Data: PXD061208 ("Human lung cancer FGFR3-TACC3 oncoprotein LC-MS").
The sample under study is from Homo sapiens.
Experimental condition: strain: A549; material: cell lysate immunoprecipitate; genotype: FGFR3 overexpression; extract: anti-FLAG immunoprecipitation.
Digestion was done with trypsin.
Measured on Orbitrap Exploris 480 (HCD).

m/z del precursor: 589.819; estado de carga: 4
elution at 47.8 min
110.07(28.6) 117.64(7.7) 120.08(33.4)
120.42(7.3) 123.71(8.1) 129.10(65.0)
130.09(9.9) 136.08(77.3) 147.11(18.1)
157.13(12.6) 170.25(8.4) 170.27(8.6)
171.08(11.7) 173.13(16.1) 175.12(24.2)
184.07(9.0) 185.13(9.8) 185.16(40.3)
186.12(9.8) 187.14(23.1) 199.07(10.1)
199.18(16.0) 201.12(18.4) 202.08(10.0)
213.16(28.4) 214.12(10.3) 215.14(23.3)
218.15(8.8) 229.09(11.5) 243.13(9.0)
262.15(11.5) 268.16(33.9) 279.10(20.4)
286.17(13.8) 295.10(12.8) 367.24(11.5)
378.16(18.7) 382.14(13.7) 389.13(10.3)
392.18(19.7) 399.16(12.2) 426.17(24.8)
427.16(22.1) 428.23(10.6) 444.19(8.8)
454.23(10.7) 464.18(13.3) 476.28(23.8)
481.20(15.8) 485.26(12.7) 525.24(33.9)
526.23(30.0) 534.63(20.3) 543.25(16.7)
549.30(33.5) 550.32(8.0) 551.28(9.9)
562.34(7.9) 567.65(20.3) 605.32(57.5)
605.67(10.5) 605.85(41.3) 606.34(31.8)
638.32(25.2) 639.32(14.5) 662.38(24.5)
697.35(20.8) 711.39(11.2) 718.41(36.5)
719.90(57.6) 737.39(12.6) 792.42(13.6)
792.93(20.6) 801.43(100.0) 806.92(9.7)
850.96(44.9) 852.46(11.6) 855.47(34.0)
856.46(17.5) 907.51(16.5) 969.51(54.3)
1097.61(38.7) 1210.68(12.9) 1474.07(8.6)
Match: QSNNVLVYDLLKNHLETLSR
Confidence in the match: confident, 99%
Theoretical neutral mass: 2355.2547 Da
Bonds covered: 15 of 19
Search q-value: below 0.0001
Protein: M-phase phosphoprotein 8 (MPHOSPH8, Q99549)
Protein positions: 709-728
Species: Homo sapiens
Observed mass: 2355.247 Da
Peaks accounted for: 175.12 y(1); 262.15 y(2); 476.28 y(4); 605.32 y(5); 718.41 y(6); 855.47 y(7); 428.23 y(7)^2; 969.51 y(8); 485.26 y(8)^2; 1097.61 y(9); 549.30 y(9)^2; 1210.68 y(10); 605.85 y(10)^2; 662.38 y(11)^2; 719.90 y(12)^2; 801.43 y(13)^2; 534.63 y(13)^3; 850.96 y(14)^2; 567.65 y(14)^3; 907.51 y(15)^2; 444.19 b(4); 543.25 b(5); 711.39 y(12)-17^2; 792.42 y(13)-18^2; 792.93 y(13)-17^2; 199.07 b(2)-17; 426.17 b(4)-18; 427.16 b(4)-17; 525.24 b(5)-18; 526.23 b(5)-17; 638.32 b(6)-18; 639.32 b(6)-17; 737.39 b(7)-18; 173.13 internal LS-28; 184.07 internal SN-18; 185.16 internal VL-28; 186.12 internal NV-28; 187.14 internal TL-28; 201.12 internal LS; 202.08 internal SN; 213.16 internal VL; 214.12 internal NV; 215.14 internal TL; 229.09 internal NN; 243.13 internal LE; 279.10 internal YD; 378.16 internal VYD; 392.18 internal YDL; 110.07 Imm-H; 136.08 Imm-Y